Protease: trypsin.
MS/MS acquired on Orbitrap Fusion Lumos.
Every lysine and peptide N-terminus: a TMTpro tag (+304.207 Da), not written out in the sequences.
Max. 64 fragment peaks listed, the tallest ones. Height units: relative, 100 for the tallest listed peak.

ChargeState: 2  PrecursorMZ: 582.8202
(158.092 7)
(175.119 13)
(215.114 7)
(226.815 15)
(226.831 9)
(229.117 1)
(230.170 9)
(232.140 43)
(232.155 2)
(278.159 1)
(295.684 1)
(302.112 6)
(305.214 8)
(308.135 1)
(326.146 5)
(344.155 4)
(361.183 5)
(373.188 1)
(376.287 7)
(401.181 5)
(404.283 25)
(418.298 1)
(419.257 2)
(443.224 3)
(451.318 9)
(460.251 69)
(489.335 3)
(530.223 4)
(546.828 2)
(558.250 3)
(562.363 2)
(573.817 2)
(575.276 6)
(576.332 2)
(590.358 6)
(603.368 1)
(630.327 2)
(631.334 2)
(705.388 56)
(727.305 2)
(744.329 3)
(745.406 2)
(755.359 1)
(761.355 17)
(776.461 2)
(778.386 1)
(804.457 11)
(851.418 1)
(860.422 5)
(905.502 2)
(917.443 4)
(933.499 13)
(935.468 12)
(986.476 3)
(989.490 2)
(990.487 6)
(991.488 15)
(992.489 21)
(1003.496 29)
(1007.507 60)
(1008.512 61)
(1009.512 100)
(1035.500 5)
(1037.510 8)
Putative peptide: VWDVEGR
Confidence: 0.99
Close rivals: -
Elemental formula: C46[13C]7H82N12[15N]2O15 | Calculated mass: 1163.6260 Da | Precursor error: -0.1 ppm | Backbone bonds with an ion: 6 of 6
Annotation:
(158.092 7) "y_1-NH3"
(175.119 13) "y_1"
(215.114 7) "y_2-NH3"
(226.815 15) "unassigned"
(226.831 9) "unassigned"
(229.117 1) "int(VE)"
(230.170 9) "unassigned"
(232.140 43) "y_2"
(232.155 2) "unassigned"
(278.159 1) "unassigned"
(295.684 1) "unassigned"
(302.112 6) "int(WD)"
(305.214 8) "intact tag"
(308.135 1) "unassigned"
(326.146 5) "unassigned"
(344.155 4) "y_3-NH3"
(361.183 5) "y_3"
(373.188 1) "unassigned"
(376.287 7) "a_1"
(401.181 5) "int(WDV)"
(404.283 25) "b_1"
(418.298 1) "unassigned"
(419.257 2) "unassigned"
(443.224 3) "y_4-NH3"
(451.318 9) "unassigned"
(460.251 69) "y_4"
(489.335 3) "unassigned"
(530.223 4) "int(WDVE)"
(546.828 2) "unassigned"
(558.250 3) "y_5-NH3"
(562.363 2) "a_2"
(573.817 2) "p-H2O++"
(575.276 6) "y_5"
(576.332 2) "unassigned"
(590.358 6) "b_2"
(603.368 1) "unassigned"
(630.327 2) "unassigned"
(631.334 2) "unassigned"
(705.388 56) "b_3"
(727.305 2) "unassigned"
(744.329 3) "y_6-NH3"
(745.406 2) "unassigned"
(755.359 1) "unassigned"
(761.355 17) "y_6"
(776.461 2) "a_4"
(778.386 1) "unassigned"
(804.457 11) "b_4"
(851.418 1) "unassigned"
(860.422 5) "unassigned"
(905.502 2) "a_5"
(917.443 4) "unassigned"
(933.499 13) "b_5"
(935.468 12) "unassigned"
(986.476 3) "unassigned"
(989.490 2) "unassigned"
(990.487 6) "unassigned"
(991.488 15) "unassigned"
(992.489 21) "unassigned"
(1003.496 29) "unassigned"
(1007.507 60) "unassigned"
(1008.512 61) "unassigned"
(1009.512 100) "unassigned"
(1035.500 5) "unassigned"
(1037.510 8) "unassigned"